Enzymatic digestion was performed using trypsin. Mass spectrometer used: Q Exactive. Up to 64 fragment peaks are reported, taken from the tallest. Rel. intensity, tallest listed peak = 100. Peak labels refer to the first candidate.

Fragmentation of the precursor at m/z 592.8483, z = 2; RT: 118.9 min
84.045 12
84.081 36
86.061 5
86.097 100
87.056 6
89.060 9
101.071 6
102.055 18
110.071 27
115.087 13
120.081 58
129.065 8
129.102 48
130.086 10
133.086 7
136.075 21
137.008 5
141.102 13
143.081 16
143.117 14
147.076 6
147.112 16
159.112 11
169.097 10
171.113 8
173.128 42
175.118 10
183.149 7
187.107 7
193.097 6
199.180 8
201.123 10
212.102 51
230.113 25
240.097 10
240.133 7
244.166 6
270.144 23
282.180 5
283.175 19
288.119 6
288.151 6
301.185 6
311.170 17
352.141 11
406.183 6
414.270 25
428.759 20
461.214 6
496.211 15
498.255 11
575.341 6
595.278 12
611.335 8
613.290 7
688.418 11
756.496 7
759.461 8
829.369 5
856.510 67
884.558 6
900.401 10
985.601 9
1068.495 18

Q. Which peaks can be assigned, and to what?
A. 147.112 [y1] | 575.341 [y5] | 688.418 [y6] | 759.461 [y7] | 856.510 [y8] | 428.759 [y8²⁺] | 143.081 [b2] | 230.113 [b3] | 129.102 [y1-H2O] | 130.086 [y1-NH3] | 212.102 [b3-H2O] | 311.170 [b4-H2O] | 115.087 [a2] | 282.180 [int(PAL)] | 498.255 [int(PALTD)] | 611.335 [int(PALTDL)] | 84.081 [imm(K-NH3)] | 86.097 [imm(L/I)]

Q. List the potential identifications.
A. AASVPALTDLVK
Estimated confidence: 99%